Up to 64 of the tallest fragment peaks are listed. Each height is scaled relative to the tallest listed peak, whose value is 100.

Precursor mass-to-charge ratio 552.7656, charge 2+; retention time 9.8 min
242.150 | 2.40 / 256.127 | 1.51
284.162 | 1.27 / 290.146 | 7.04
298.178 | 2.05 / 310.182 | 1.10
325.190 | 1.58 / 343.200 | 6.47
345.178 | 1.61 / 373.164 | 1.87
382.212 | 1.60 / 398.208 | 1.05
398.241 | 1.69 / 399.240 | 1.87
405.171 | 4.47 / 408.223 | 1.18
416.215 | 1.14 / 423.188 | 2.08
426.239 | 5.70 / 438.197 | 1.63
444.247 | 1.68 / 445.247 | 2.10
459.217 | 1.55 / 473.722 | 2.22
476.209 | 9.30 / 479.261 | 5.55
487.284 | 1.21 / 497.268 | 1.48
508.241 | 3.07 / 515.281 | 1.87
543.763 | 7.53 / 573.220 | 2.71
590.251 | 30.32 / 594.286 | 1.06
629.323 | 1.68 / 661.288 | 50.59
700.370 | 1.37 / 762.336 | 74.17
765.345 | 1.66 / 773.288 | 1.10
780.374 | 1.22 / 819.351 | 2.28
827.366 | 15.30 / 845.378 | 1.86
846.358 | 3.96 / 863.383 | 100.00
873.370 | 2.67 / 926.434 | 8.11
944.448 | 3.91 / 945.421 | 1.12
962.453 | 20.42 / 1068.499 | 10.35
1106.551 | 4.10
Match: AAVTTANADDR (99%)
Chemical formula: C43H73N15O19
Mass error: -3.7 ppm
Intensity explained: 81%
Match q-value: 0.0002
From protein: TonB-dependent receptor (CCNA_00028, A0A0H3C5S7)
Location: 43-53
Species: Caulobacter vibrioides
Precursor neutral mass: 1103.517 Da
Peptide ends: one end was not made by the enzyme
Labelled peaks: 242.150 (b_3) | 290.146 (y_2) | 325.190 (b_4-18) | 343.200 (b_4) | 405.171 (y_3) | 423.188 (y_8-18^2+) | 426.239 (b_5-18) | 444.247 (b_5) | 476.209 (y_4) | 487.284 (a_6) | 497.268 (b_6-18) | 508.241 (y_10-18^2+) | 515.281 (b_6) | 543.763 (p-18^2+) | 573.220 (y_5-17) | 590.251 (y_5) | 629.323 (b_7) | 661.288 (y_6) | 762.336 (y_7) | 845.378 (y_8-18) | 846.358 (y_8-17) | 863.383 (y_8) | 944.448 (y_9-18) | 945.421 (y_9-17) | 962.453 (y_9)

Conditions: The sample was prepared from Caulobacter vibrioides NA1000. Conditions of this sample: strain: NA1000; medium: PYE. The digest was prepared with trypsin. MS/MS acquired on timsTOF Pro.